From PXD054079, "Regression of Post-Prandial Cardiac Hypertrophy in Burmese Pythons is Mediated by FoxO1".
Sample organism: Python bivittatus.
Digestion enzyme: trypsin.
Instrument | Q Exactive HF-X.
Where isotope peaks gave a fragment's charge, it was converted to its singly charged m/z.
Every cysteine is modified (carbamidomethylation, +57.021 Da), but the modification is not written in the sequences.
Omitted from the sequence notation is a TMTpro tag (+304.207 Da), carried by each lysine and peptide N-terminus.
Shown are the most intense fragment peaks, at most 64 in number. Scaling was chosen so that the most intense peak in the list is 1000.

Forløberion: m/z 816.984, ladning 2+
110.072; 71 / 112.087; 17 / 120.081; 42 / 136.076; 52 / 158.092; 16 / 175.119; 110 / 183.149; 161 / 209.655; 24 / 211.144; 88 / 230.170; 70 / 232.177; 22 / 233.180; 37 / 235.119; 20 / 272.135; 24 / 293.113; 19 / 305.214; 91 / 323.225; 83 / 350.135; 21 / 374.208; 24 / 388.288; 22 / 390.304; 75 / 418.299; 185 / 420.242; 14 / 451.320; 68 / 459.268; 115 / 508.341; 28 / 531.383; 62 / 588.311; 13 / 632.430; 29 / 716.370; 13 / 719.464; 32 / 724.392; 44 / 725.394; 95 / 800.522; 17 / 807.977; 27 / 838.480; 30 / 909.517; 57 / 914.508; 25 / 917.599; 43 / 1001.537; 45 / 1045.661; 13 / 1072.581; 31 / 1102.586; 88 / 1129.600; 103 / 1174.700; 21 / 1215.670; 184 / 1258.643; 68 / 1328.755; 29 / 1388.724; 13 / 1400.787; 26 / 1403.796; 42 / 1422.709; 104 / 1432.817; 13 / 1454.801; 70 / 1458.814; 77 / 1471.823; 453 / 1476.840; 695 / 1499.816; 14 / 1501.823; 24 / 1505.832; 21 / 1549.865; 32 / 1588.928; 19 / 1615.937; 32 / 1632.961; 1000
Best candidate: ILTSVVQEGLNR, probability 0.99
Elemental formula: C65[13C]7H126N18[15N]2O22 | Calculated monoisotopic mass: 1631.9531 Da | Share of listed intensity explained: 43% | Cleavages seen: 8 of 11 | Neutral mass: 1631.953 Da
Annotated peaks: 112.09: imm R-NH3; 158.09: y1-NH3+; 175.12: y1+; 272.14: y2-NH3+; 305.21: tag ion; 390.30: a1+; 418.30: b1+; 459.27: y4+; 531.38: b2+; 588.31: y5+; 632.43: b3+; 716.37: y6+; 719.46: b4+; 800.52: b5-H2O+; 807.98: precursor-H2O++; 914.51: y8+; 917.60: b6+; 1001.54: y9+; 1045.66: b7+; 1102.59: y10+; 1174.70: b8+; 1215.67: y11+; 1632.96: precursor+